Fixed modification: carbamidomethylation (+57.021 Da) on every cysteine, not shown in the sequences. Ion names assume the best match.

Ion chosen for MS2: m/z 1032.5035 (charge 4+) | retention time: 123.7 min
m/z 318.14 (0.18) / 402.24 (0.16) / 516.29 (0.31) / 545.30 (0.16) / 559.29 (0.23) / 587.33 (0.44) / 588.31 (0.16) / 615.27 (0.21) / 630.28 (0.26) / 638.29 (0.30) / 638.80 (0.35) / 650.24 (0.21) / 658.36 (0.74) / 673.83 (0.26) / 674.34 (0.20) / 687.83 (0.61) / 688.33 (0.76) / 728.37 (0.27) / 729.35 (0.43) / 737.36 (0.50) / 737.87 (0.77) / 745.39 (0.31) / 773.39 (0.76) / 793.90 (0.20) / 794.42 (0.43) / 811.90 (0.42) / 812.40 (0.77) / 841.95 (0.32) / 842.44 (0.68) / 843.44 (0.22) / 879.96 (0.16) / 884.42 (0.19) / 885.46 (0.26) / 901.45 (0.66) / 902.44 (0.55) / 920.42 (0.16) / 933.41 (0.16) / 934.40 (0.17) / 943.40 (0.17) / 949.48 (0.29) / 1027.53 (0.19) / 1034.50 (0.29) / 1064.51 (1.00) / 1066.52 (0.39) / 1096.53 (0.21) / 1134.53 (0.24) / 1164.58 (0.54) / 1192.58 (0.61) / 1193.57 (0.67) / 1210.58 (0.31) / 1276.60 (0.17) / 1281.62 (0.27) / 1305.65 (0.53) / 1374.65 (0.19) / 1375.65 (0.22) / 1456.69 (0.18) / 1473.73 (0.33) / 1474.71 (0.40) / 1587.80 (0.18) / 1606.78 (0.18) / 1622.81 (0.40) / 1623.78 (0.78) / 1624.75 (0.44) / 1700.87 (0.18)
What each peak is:
318.14 int. PGY
402.24 y3
516.29 y4
559.29 int. PGYLQ
587.33 y5
615.27 b5-NH3
638.29 b11(2+)
658.36 y6
687.83 b12(2+)
688.33 b12(2+) 13C
728.37 b6-NH3
737.36 b13(2+)
737.87 b13(2+) 13C
745.39 b6
773.39 y7
793.90 b14(2+)
811.90 y14(2+)
812.40 y14(2+) 13C
841.95 b15-NH3(2+)
884.42 y8-NH3
901.45 y8
1027.53 b9-H2O
1064.51 y9
1192.58 y10
1305.65 y11
1374.65 b12
1375.65 b12 13C
1456.69 b13-NH3
1473.73 b13
1622.81 y14
Sequence: QVQEFLKDGDDVVIIGVFQGDSDPGYLQYQDAANNLR
Match probability: 90%
Modifications: none | Chemical formula: C182H276N48O62 | Theoretical neutral mass: 4125.9920 Da | Error: -1.7 ppm | Share of listed intensity explained: 55% | Bonds covered: 15 of 36 | Precursor neutral mass: 4125.985 Da | Order not shown by the fragments: Q1-L6, K7-D11, I15-D23, P24-Y26, N35-R37

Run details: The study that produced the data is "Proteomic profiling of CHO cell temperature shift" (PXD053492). The specimen is from Cricetulus griseus. The sample: strain: CHO-K1 (monoclonal antibody producing); material: cells; medium: SFM-II; treatment: temperature shift to 31 °C. Protease for the digest: trypsin. Fragmentation was carried out by HCD, with Orbitrap Eclipse as the instrument.